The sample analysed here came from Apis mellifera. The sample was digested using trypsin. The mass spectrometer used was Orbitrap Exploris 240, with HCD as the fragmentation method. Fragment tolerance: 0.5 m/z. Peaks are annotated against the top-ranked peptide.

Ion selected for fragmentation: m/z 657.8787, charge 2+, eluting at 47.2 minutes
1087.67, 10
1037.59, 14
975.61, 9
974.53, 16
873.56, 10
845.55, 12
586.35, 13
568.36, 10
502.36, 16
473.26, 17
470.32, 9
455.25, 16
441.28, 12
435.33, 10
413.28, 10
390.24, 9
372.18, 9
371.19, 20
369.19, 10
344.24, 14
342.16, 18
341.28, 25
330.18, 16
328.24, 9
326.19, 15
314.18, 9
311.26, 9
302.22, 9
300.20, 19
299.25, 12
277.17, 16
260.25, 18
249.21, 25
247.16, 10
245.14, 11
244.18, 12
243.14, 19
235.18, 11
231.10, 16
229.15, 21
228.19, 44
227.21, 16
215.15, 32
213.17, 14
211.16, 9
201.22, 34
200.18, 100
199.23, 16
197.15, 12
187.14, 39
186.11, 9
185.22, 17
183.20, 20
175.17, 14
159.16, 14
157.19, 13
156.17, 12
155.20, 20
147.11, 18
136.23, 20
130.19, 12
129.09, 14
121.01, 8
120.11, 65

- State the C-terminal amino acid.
  Lysine, written K.

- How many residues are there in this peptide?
  11 amino acid residues.

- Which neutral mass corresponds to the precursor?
  It is 1313.743 Da, since (m/z − 1.00728) × 2 gives that value.

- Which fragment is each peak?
  147.11 y1 +K
260.25 y2 +I
502.36 y4 +LE
845.55 y7 +LTE
974.53 y8 +E
1087.67 y9 +I
228.19 b2 +NL
341.28 b3 +I
470.32 b4 +E
211.16 b2-NH3
1037.59 b9-H2O
200.18 a2
975.61 y8 isotope

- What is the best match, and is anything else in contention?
  #1 NLIELTELEIK (confidence 0.99)

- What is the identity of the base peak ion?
  m/z 200.18 is assigned as a2, that is, the first 2 residues (NL), charge 1+, minus CO.